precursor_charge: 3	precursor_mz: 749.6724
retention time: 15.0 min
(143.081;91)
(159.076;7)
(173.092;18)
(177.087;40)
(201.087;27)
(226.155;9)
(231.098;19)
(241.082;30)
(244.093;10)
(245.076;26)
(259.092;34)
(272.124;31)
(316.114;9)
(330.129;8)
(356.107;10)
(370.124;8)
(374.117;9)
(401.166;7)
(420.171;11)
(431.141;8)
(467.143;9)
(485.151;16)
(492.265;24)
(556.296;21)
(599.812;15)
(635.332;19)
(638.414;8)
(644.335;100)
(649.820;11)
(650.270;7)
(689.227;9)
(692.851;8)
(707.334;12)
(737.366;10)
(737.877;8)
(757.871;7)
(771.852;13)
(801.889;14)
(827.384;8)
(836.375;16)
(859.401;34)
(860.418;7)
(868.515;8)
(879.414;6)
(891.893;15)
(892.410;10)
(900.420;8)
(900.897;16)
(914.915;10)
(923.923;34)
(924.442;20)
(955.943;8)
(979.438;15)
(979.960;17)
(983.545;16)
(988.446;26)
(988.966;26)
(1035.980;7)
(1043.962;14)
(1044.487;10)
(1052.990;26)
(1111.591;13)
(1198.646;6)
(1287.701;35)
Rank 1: AAEEEDEADPKRQKTEN[Deamidated]GASA, good, 90% or AAEEEDEADPKRQ[Deamidated]KTENGASA, speculative, 10%
These differ only in where the modification sits.
Modified residues: deamidation on N17 | Chemical formula: C89H143N27O41 | Cleavages seen: 9 of 20 | Protein match: Parathymosin (PTMS, P20962) | Location: 82-102
Peak assignments, assuming the first: 177.09: y2 | 420.17: y5 | 644.34: y12++ | 737.37: y14++ | 801.89: y15++ | 859.40: y16++ | 923.92: y17++ | 988.45: y18++ | 143.08: b2 | 272.12: b3 | 401.17: b4 | 159.08: y2-H2O | 635.33: y12-H2O++ | 914.92: y17-H2O++ | 979.44: y18-H2O++ | 1043.96: y19-H2O++ | 173.09: AE-CO internal | 201.09: AE internal | 226.16: PK internal | 231.10: TE internal | 241.08: EE-H2O internal | 244.09: N[Deamidated]GA internal | 245.08: ED internal | 259.09: EE internal | 316.11: DEA internal | 330.13: AEE internal | 356.11: EED-H2O internal | 374.12: EED internal | 431.14: DEAD internal | 638.41: PKRQK internal

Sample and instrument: Sample organism: Homo sapiens. The sample: clinical group: histologically normal; time: fetal; material: gut; extract: basic reversed-phase peptide fractionation; method: basic reversed-phase fractionation, LTQ Orbitrap Elite; fraction: 13. The spectra were recorded with HCD fragmentation.